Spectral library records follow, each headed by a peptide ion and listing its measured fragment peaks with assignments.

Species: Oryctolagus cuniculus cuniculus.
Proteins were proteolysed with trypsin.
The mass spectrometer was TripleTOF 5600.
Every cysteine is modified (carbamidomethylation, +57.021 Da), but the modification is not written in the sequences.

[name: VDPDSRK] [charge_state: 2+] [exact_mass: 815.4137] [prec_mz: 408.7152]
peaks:
peak(602.3217, 1.00) y5
peak(390.2465, 0.90) y3
peak(505.2762, 0.59) y4
peak(301.6658, 0.53) y5++
peak(262.1512, 0.50)
peak(474.2263, 0.24)
peak(717.3527, 0.24) y6
peak(187.1090, 0.20) a2
peak(359.1804, 0.20) y6++
peak(377.1803, 0.20)
peak(215.1037, 0.15) b2
peak(373.2214, 0.15) y3-NH3
peak(213.0874, 0.13) int DP
peak(169.0981, 0.12)
peak(456.2287, 0.10)
peak(488.2442, 0.09) y4-NH3
peak(585.3018, 0.07) y5-NH3
peak(258.8556, 0.07)
peak(244.1385, 0.06) y4-H2O++
peak(279.1138, 0.06)
peak(130.0770, 0.05)
peak(227.1232, 0.05)
peak(390.7534, 0.05)
peak(600.3149, 0.05)
peak(113.0700, 0.03)
peak(115.0826, 0.03)
peak(129.1025, 0.03) y1-H2O
peak(143.1183, 0.03)
peak(184.8664, 0.03)
peak(185.0900, 0.03)
peak(506.2686, 0.03)
peak(539.3102, 0.03)
peak(546.2744, 0.03)
peak(573.2986, 0.03)
peak(1393.5376, 0.02)
peak(861.4073, 0.02)
peak(927.4633, 0.02)
peak(962.3471, 0.02)
peak(1331.6921, 0.02)
peak(1372.4822, 0.02)
Probability: 98%

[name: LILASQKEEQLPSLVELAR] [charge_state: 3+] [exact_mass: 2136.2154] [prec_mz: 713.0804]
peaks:
peak(884.5288, 1.00) y8
peak(199.1816, 0.36) a2
peak(120.0798, 0.27)
peak(227.1746, 0.20) b2
peak(787.4609, 0.20) y7
peak(1254.7068, 0.17) y11
peak(129.1014, 0.17)
peak(240.1359, 0.17)
peak(110.0690, 0.15)
peak(526.2859, 0.15) int PSLVE
peak(587.3438, 0.15) y5
peak(700.4216, 0.15) y6
peak(867.4962, 0.15) y8-NH3
peak(285.1373, 0.14)
peak(359.2415, 0.13) y3
peak(201.1229, 0.13) int SL
peak(315.1503, 0.13)
peak(136.0770, 0.11)
peak(185.1287, 0.11) int LA
peak(229.1183, 0.11) int VE
peak(340.2618, 0.11) b3
peak(280.1549, 0.11)
peak(330.1797, 0.09)
peak(925.4504, 0.09)
peak(175.1164, 0.09) y1
peak(183.1545, 0.09)
peak(211.1309, 0.09)
peak(239.1500, 0.09)
peak(247.1094, 0.09)
peak(402.1869, 0.09)
peak(767.3986, 0.09)
peak(453.2025, 0.09)
peak(369.2453, 0.07)
peak(997.6136, 0.07) y9
peak(582.2903, 0.07)
peak(924.4811, 0.07)
peak(1027.5306, 0.07)
peak(450.2144, 0.07)
peak(486.2976, 0.07)
peak(488.2961, 0.07)
Probability: 99%